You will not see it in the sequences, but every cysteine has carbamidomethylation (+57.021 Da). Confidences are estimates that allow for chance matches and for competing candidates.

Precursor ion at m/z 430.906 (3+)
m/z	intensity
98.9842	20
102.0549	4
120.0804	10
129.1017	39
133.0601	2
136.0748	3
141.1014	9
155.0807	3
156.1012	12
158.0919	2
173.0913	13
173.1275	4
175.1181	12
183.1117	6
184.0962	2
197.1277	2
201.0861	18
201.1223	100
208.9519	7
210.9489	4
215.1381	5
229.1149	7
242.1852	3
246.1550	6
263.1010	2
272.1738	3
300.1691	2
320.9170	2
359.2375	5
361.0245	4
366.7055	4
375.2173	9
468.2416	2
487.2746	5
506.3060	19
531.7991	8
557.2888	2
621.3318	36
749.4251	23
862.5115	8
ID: DIAEIKDFIAR (confidence 99%)
PTMs: none
Monoisotopic mass: 1289.6980 Da
Protein: ABC transporter domain-containing protein (PTTT1_LOCUS1340, A0A8J9X2D8)
Protein positions: 75-85
Measured neutral mass: 1289.696 Da
Peak labels:
98.9842	20	unknown
102.0549	4	imm E
120.0804	10	imm F
129.1017	39	unknown
133.0601	2	unknown
136.0748	3	unknown
141.1014	9	unknown
155.0807	3	unknown
156.1012	12	unknown
158.0919	2	y1-17
173.0913	13	int(AE-28)
173.1275	4	unknown
175.1181	12	y1
183.1117	6	unknown
184.0962	2	unknown
197.1277	2	unknown
201.0861	18	int(AE)
201.1223	100	a2
208.9519	7	unknown
210.9489	4	unknown
215.1381	5	unknown
229.1149	7	b2
242.1852	3	int(IK)
246.1550	6	y2
263.1010	2	int(DF)
272.1738	3	unknown
300.1691	2	unknown
320.9170	2	unknown
359.2375	5	y3
361.0245	4	unknown
366.7055	4	y6-17^2+
375.2173	9	y6^2+
468.2416	2	unknown
487.2746	5	y8-18^2+
506.3060	19	y4
531.7991	8	y9^2+
557.2888	2	unknown
621.3318	36	y5
749.4251	23	y6
862.5115	8	y7

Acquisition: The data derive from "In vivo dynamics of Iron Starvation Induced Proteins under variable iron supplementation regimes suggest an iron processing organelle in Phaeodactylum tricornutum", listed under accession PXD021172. The biological material was derived from Phaeodactylum tricornutum. Conditions of this sample: material: cells. Proteolytic enzyme: trypsin. The instrument used was Q Exactive Plus.